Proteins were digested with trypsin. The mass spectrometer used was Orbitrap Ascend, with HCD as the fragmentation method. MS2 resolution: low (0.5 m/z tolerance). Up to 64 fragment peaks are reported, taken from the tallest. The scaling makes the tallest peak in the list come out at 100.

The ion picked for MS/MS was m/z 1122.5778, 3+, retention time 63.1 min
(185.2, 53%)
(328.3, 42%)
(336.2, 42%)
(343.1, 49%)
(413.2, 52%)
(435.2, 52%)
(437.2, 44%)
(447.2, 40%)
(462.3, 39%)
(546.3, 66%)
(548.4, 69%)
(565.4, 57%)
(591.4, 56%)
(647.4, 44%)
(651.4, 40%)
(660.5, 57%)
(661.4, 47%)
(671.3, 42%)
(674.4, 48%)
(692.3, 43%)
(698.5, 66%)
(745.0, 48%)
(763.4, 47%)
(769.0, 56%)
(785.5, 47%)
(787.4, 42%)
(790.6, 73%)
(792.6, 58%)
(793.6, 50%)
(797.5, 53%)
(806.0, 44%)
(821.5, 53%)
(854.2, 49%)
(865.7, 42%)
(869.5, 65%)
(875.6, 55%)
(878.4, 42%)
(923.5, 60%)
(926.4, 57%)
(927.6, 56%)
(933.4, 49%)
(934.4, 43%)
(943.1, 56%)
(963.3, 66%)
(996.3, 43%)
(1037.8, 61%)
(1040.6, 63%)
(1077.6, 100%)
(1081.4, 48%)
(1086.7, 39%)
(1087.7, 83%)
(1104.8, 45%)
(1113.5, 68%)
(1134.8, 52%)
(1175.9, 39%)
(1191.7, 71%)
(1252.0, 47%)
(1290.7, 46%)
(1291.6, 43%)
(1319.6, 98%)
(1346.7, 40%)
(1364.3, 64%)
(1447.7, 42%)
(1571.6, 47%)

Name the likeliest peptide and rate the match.
R[Label:13C(6)15N(4)]K[Label:13C(6)15N(2)]ELEQVC[Carbamidomethyl]NPIISGLYQGAGGPGPGGFGAQGPK[Label:13C(6)15N(2)] 99%

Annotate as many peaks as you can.
y4 = 437.2, y6 = 565.4, y16^2+ = 660.5, b5 = 674.4, b20^3+ = 745.0, y18^2+ = 806.0, y10 = 923.5, y12 = 1077.6, y13 = 1134.8, y14 = 1191.7, y16 = 1319.6, y28^2+ = 1346.7, y17 = 1447.7

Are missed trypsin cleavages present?
No missed sites.

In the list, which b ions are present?
b5 and b20.

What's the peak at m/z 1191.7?
The signal at m/z 1191.7 is annotated y14: the last 14 residues (GGPGPGGFGAQGPK), charge 1+.